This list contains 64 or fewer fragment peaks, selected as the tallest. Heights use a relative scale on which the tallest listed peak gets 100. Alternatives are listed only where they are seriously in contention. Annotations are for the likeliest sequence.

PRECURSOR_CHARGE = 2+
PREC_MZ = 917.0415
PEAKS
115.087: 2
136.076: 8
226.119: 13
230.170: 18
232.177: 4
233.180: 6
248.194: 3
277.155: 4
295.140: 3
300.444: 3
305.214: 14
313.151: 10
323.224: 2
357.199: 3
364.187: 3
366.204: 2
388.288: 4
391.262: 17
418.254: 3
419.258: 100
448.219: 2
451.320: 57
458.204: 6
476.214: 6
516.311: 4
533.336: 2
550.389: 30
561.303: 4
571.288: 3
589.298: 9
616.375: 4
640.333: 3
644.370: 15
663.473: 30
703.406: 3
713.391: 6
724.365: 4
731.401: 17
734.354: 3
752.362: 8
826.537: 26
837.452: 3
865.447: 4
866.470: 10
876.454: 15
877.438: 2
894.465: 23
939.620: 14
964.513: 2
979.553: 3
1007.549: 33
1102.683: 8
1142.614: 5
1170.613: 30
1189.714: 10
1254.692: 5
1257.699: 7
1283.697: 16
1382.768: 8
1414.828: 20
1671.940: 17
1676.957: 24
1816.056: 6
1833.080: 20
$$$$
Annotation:
Y immonium: 136.08
internal PQ: 226.12
internal YL: 277.16
internal PQS-H2O: 295.14
tag ion: 305.21
internal PQS: 313.15
internal SYL: 364.19
a(1): 391.26
b(1): 419.26
y(1): 451.32
internal PQSY: 476.21
b(2): 516.31
y(2): 550.39
internal PQSYL: 589.30
a(3): 616.38
b(3): 644.37
y(3): 663.47
a(4): 703.41
b(4)-H2O: 713.39
b(4): 731.40
internal PQSYLY: 752.36
y(4): 826.54
a(5): 866.47
b(5)-H2O: 876.45
b(5)-NH3: 877.44
b(5): 894.47
y(5): 939.62
a(6): 979.55
b(6): 1007.55
y(6): 1102.68
a(7): 1142.61
b(7): 1170.61
y(7): 1189.71
b(8): 1283.70
b(9): 1382.77
y(9): 1414.83
prec: 1833.08
Proposed sequence: [TMTpro]-NPQSYLYLVK[TMTpro]
Probability: 0.99
Molecular formula: C74[13C]14H139N15[15N]4O22
Precursor error: -0.5 ppm
Explained intensity: 80%
Cleavages seen: 9 of 9
Protein: Unconventional myosin-Ic (MYO1C, O00159)
Position in protein: 260-269
Organism: Homo sapiens
Order not fixed by the main ion series: none

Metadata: Sample species: Homo sapiens. Proteolysis: trypsin. Source instrument: Q Exactive HF-X. Processing: isotope clusters collapsed and converted to charge 1; other peaks left as measured.